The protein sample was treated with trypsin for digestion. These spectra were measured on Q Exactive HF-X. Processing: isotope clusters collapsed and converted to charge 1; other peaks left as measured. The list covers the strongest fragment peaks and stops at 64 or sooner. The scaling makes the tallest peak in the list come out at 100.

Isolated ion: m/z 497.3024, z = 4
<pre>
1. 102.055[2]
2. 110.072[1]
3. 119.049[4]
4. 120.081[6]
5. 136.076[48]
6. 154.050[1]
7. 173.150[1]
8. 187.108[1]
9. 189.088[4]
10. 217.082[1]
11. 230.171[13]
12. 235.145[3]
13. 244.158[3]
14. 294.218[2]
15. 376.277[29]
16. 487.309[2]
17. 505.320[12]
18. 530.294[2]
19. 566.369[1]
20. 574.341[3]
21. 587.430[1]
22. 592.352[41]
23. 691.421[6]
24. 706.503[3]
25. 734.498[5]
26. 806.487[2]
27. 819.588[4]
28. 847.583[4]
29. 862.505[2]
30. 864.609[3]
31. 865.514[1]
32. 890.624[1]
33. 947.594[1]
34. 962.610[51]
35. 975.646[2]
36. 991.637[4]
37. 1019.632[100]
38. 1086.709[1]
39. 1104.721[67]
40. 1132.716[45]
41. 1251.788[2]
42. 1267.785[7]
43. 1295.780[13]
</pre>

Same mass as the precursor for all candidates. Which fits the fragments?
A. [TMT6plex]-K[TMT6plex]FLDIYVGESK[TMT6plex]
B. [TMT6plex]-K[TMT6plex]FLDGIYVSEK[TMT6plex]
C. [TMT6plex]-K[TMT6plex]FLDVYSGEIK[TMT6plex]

B, i.e. [TMT6plex]-K[TMT6plex]FLDGIYVSEK[TMT6plex]. Matched b and y ions by option: 7 for A, 12 for B and 6 for C.

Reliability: 99%
Interpreted peaks: 102.06 (E immonium), 120.08 (F immonium), 136.08 (Y immonium), 187.11 (internal VS), 189.09 (internal SE-CO), 217.08 (internal SE), 230.17 (tag ion), 244.16 (y_2-H2O++), 294.22 (b_1++), 376.28 (y_1), 487.31 (y_2-H2O), 505.32 (y_2), 574.34 (y_3-H2O), 587.43 (b_1), 592.35 (y_3), 691.42 (y_4), 706.50 (a_2), 734.50 (b_2), 819.59 (a_3), 847.58 (b_3), 962.61 (b_4), 991.64 (a_5), 1019.63 (b_5), 1104.72 (a_6), 1132.72 (b_6), 1267.79 (a_7), 1295.78 (b_7)